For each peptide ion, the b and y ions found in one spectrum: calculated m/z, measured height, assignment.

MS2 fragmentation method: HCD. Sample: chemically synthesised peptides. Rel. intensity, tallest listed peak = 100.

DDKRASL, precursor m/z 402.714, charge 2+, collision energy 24
• 132.10 | 100 <y1>
• 337.17 | 28 <b6(2+)>
• 345.20 | 66 <y6(2+)>
• 446.27 | 20 <y4>
• 673.33 | 53 <b6>
• 689.39 | 37 <y6>

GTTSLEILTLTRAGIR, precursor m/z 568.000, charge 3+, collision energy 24
• 159.08 | 14 <b2>
• 175.12 | 1 <y1>
• 337.21 | 3 <y6(2+)>
• 345.22 | 1 <y3>
• 347.16 | 3 <b4>
• 393.75 | 4 <y7(2+)>
• 416.26 | 1 <y4>
• 444.27 | 13 <y8(2+)>
• 460.24 | 4 <b5>
• 500.82 | 20 <y9(2+)>
• 557.36 | 39 <y10(2+)>
• 589.28 | 2 <b6>
• 621.88 | 100 <y11(2+)>
• 678.42 | 60 <y12(2+)>
• 721.94 | 83 <y13(2+)>
• 772.46 | 85 <y14(2+)>
• 815.45 | 1 <b8>

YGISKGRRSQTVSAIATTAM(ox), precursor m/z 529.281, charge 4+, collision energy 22
• 166.05 | 100 <y1>
• 221.09 | 1 <b2>
• 237.09 | 30 <y2>
• 338.14 | 8 <y3>
• 439.19 | 4 <y4>
• 445.25 | 4 <b12(3+)>
• 474.26 | 3 <b13(3+)>
• 497.94 | 9 <b14(3+)>
• 535.63 | 11 <b15(3+)>
• 559.31 | 23 <b16(3+)>
• 593.00 | 11 <b17(3+)>
• 606.32 | 8 <b6>
• 626.68 | 2 <b18(3+)>
• 650.36 | 5 <b19(3+)>
• 651.02 | 5 <y19(3+)>
• 667.37 | 2 <b12(2+)>
• 710.89 | 4 <b13(2+)>
• 746.40 | 22 <b14(2+)>
• 802.95 | 17 <b15(2+)>
• 838.47 | 18 <b16(2+)>
• 888.99 | 7 <b17(2+)>
• 939.51 | 4 <b18(2+)>

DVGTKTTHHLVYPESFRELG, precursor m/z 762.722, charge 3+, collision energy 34
• 189.12 | 3 <y2>
• 215.10 | 32 <b2>
• 272.12 | 15 <b3>
• 373.17 | 8 <b4>
• 420.71 | 3 <b8(2+)>
• 467.74 | 24 <y8(2+)>
• 474.27 | 16 <y4>
• 489.24 | 63 <b9(2+)>
• 501.27 | 3 <b5>
• 545.79 | 52 <b10(2+)>
• 549.27 | 6 <y9(2+)>
• 595.32 | 25 <b11(2+)>
• 602.31 | 3 <b6>
• 621.34 | 7 <y5>
• 676.85 | 4 <b12(2+)>
• 703.36 | 4 <b7>
• 708.37 | 30 <y6>
• 723.87 | 5 <y12(2+)>
• 792.40 | 3 <y13(2+)>
• 837.41 | 14 <y7>
• 840.42 | 56 <b8>
• 893.45 | 2 <y15(2+)>
• 934.46 | 100 <y8>
• 957.50 | 4 <y16(2+)>
• 977.48 | 5 <b9>
• 1036.53 | 4 <y18(2+)>
• 1097.53 | 53 <y9>
• 1196.59 | 34 <y10>
• 1309.68 | 14 <y11>

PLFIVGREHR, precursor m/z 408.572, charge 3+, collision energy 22
• 175.12 | 4 <y1>
• 211.14 | 13 <b2>
• 312.18 | 4 <y2>
• 327.68 | 1 <y5(2+)>
• 358.21 | 2 <b3>
• 377.21 | 4 <y6(2+)>
• 392.25 | 1 <b7(2+)>
• 433.75 | 11 <y7(2+)>
• 441.22 | 1 <y3>
• 456.77 | 1 <b8(2+)>
• 471.30 | 1 <b4>
• 507.29 | 100 <y8(2+)>
• 525.30 | 1 <b9(2+)>
• 563.83 | 42 <y9(2+)>
• 570.36 | 1 <b5>
• 753.41 | 1 <y6>
• 912.53 | 1 <b8>

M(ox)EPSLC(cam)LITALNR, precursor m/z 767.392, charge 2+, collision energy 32
• 175.12 | 12 <y1>
• 277.09 | 25 <b2>
• 289.16 | 8 <y2>
• 374.14 | 3 <b3>
• 402.25 | 9 <y3>
• 461.17 | 4 <b4>
• 473.28 | 14 <y4>
• 480.77 | 1 <y8(2+)>
• 537.31 | 1 <y9(2+)>
• 574.33 | 47 <y5>
• 629.35 | 54 <y11(2+)>
• 687.41 | 39 <y6>
• 734.28 | 2 <b6>
• 800.50 | 33 <y7>
• 847.37 | 3 <b7>
• 960.53 | 71 <y8>
• 1073.61 | 24 <y9>
• 1160.65 | 26 <y10>
• 1257.70 | 100 <y11>
• 1386.74 | 3 <y12>

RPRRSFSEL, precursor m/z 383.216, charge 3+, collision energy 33
• 132.10 | 100 <y1>
• 205.63 | 5 <b3(2+)>
• 254.16 | 19 <b2>
• 261.14 | 1 <y2>
• 283.69 | 15 <b4(2+)>
• 327.20 | 5 <b5(2+)>
• 348.18 | 1 <y3>
• 400.74 | 52 <b6(2+)>
• 410.26 | 6 <b3>
• 444.25 | 32 <b7(2+)>
• 447.74 | 4 <y7(2+)>
• 496.27 | 18 <y8(2+)>
• 508.77 | 41 <b8(2+)>

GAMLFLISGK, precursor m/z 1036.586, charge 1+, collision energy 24
• 404.25 | 28 <y4>
• 517.33 | 29 <y5>
• 520.26 | 26 <b5>
• 633.34 | 100 <b6>
• 664.40 | 26 <y6>
• 746.43 | 71 <b7>
• 777.49 | 13 <y7>
• 833.46 | 29 <b8>